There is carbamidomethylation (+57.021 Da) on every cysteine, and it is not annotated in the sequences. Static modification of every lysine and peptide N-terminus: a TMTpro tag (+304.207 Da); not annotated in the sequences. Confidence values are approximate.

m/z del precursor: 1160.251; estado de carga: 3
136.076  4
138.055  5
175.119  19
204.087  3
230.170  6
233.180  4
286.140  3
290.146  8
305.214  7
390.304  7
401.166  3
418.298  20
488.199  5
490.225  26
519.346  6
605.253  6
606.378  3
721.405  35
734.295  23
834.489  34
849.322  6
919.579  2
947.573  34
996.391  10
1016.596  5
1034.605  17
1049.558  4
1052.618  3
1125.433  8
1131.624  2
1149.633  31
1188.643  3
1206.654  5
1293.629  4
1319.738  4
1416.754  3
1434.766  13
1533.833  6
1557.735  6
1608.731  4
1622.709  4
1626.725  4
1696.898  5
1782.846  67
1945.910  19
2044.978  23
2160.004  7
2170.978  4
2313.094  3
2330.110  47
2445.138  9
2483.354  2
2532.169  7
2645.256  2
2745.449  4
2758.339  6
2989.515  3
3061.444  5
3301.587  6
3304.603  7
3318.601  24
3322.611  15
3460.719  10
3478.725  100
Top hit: ITSDLLSN[Deamidated]GIDVYPQKEFDEDAEDR (near certain, 99%)
Chemical formula: C139[13C]14H238N32[15N]4O55; Calculated mass: 3477.7284 Da; Share of listed intensity explained: 87%; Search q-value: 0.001; Precursor neutral mass: 3477.731 Da
Ion assignments: 136.076 is immonium Y; 175.119 is y1+; 286.140 is internal N[Deamidated]GI; 290.146 is y2+; 305.214 is cleaved tag; 390.304 is a1+; 401.166 is internal N[Deamidated]GID; 418.298 is b1+; 490.225 is y4+; 519.346 is b2+; 605.253 is y5+; 606.378 is b3+; 721.405 is b4+; 734.295 is y6+; 834.489 is b5+; 849.322 is y7+; 919.579 is a6+; 947.573 is b6+; 996.391 is y8+; 1016.596 is b7-H2O+; 1034.605 is b7+; 1049.558 is internal PQKEFD; 1125.433 is y9+; 1131.624 is b8-H2O+; 1149.633 is b8+; 1188.643 is b9-H2O+; 1206.654 is b9+; 1319.738 is b10+; 1416.754 is b11-H2O+; 1434.766 is b11+; 1533.833 is b12+; 1557.735 is y10+; 1696.898 is b13+; 1782.846 is y12+; 1945.910 is y13+; 2044.978 is y14+; 2160.004 is y15+; 2313.094 is y17-NH3+; 2330.110 is y17+; 2445.138 is y18+; 2483.354 is b17+; 2532.169 is y19+; 2645.256 is y20+; 2745.449 is b19+; 2758.339 is y21+; 2989.515 is b21+; 3061.444 is y24+; 3304.603 is b24+; 3478.725 is p+

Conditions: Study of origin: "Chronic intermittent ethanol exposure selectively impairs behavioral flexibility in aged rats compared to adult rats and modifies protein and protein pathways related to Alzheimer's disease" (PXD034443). The specimen is from Rattus norvegicus. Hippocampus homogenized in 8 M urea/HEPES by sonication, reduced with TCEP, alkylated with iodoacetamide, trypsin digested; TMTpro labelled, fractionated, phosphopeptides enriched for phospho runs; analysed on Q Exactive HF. Conditions of this sample: material: hippocampus; time: aged (70 weeks old at start); tmt mix: ethanol gavage and water gavage rats; fraction: 18. Peptides were produced with trypsin as the protease. Spectra were acquired on Q Exactive HF.